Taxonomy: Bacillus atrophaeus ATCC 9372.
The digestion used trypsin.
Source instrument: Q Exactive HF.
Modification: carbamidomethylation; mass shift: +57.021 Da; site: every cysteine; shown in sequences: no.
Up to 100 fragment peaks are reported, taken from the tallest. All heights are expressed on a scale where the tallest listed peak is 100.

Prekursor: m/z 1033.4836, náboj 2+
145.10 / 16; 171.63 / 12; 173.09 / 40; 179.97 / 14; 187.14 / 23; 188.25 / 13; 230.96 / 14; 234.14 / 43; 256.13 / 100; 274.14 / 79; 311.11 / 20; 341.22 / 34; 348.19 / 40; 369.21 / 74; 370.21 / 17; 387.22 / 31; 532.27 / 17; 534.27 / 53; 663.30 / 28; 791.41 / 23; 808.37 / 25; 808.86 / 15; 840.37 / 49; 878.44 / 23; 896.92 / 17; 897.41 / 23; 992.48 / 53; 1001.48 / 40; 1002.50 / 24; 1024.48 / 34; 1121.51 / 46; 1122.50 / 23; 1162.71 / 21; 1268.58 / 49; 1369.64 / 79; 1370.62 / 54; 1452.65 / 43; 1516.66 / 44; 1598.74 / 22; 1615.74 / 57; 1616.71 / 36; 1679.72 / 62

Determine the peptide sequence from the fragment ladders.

The precursor m/z of 1033.4836 at charge 2+ translates to a neutral mass of 2064.953 Da.

y fragments, read from the C-terminus, starting with one water and one proton (19.018):
y2 234.14: +215.12 = a gap, perhaps K + S
y3 348.19: +114.05 = N
y4 534.27: +186.08 = W
y6 791.41: +257.14 = a gap, perhaps E + K, or R + T
y7 878.44: +87.03 = S
y8 992.48: +114.04 = N
y9 1121.51: +129.03 = E
y10 1268.58: +147.07 = F
y11 1369.64: +101.06 = T
y12 1516.66: +147.02 = M(+15.99)
y13 1679.72: +163.06 = Y
Delta (MH+ - last y): 386.24 = an open gap

b ladder from the N-terminus, baseline proton = 1.007:
b2 173.09: +172.08 = a gap, perhaps A + T
b3 274.14: +101.05 = T
b4 387.22: +113.08 = L/I

These singly charged ions give only part of the sequence: <172.08>TLYM(+15.99)TFENS<257.14>WN<215.12>. Each L may be isoleucine.

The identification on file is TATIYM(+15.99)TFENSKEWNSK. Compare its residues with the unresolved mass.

The gap of 172.08 is TA, calculated 172.085.
The gap of 257.14 is KE, calculated 257.138.
The gap of 215.12 is SK, calculated 215.127.
Its calculated mass is 2064.946 Da, and the precursor gives 2064.953.

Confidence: confident
Assignments:
- a2, 145.10
- b2, 173.09
- y2, 234.14
- b3-H2O, 256.13
- b3, 274.14
- int YM(+15.99), 311.11
- y3, 348.19
- b4-H2O, 369.21
- b4, 387.22
- y4, 534.27
- y6, 791.41
- y13-CH4SO 2+, 808.37
- y13 2+, 840.37
- y7, 878.44
- y14 2+, 896.92
- y8, 992.48
- p-CH4SO 2+, 1001.48
- p-H2O 2+, 1024.48
- y9, 1121.51
- y10, 1268.58
- y11, 1369.64
- y12, 1516.66
- y13-CH4SO, 1615.74
- y13, 1679.72